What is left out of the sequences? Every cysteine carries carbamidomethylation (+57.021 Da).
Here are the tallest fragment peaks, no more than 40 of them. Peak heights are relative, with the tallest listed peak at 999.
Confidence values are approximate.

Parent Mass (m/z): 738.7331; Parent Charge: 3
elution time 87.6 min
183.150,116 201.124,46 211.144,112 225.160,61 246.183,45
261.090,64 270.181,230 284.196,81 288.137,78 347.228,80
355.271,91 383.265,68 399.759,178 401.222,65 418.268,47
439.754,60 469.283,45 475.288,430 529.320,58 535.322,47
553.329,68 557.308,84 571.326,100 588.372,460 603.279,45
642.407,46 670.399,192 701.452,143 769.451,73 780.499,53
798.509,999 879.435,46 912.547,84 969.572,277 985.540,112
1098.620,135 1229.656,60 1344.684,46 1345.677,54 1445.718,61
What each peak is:
- internal-PL-CO, 183.150
- y4-NH3++, 201.124
- internal-PL, 211.144
- y2+, 246.183
- internal-ME, 261.090
- b3+, 270.181
- internal-GLI, 284.196
- internal-MGV, 288.137
- y3+, 347.228
- a4+, 355.271
- b4+, 383.265
- y8++, 399.759
- internal-IMGV, 401.222
- y4+, 418.268
- y5+, 475.288
- b6+, 571.326
- y6+, 588.372
- b7+, 670.399
- y7+, 701.452
- y8-H2O+, 780.499
- y8+, 798.509
- y9+, 912.547
- y10+, 969.572
- b10+, 985.540
- y11+, 1098.620
- y12+, 1229.656
- y13+, 1344.684
- y13+ 13C, 1345.677
- y14+, 1445.718
Candidates, best first:
  VGLIMGVVTDMEGNPLIGATVK 99%
Mods: none
Elemental formula: C97H168N24O30S2
Calculated monoisotopic mass: 2213.1800 Da
Precursor mass error: -1.1 ppm
Species: Segatella baroniae
Precursor neutral mass: 2213.177 Da
Order taken from the database: V1-L3, M5-G6, V21-K22

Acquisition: Sample source (organism): Segatella baroniae B14. Experimental condition: strain: B14; material: cells; medium: M2-B. The proteins had been digested by trypsin. Instrument used: Q Exactive HF. Fragmentation used: HCD.